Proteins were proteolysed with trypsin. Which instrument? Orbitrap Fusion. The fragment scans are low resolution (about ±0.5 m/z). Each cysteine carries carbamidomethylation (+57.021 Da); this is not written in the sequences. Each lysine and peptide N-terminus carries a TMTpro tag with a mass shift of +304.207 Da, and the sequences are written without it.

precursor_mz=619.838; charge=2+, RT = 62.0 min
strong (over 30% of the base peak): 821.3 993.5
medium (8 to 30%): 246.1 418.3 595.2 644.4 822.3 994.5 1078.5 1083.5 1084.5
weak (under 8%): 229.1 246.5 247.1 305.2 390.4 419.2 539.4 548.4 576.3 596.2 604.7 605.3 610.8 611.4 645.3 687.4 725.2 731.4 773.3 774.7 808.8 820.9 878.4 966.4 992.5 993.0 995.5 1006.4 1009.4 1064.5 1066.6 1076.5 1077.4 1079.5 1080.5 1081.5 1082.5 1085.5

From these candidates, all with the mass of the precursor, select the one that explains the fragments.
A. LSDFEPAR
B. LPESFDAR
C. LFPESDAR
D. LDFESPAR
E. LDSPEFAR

B: LPESFDAR. Matching the b and y ions to the spectrum gives 5 for A, 9 for B, 6 for C, 5 for D and 5 for E.

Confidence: high
Peak annotations: y2 246.1 | a1 390.4 | b1 418.3 | b1 13C 419.2 | y5 595.2 | y5 13C 596.2 | precursor-H2O^2 610.8 | b3 644.4 | b3 13C 645.3 | b4 731.4 | y7 821.3 | y7 13C 822.3 | b5 878.4 | b6 993.5 | b6 13C 994.5 | b7 1064.5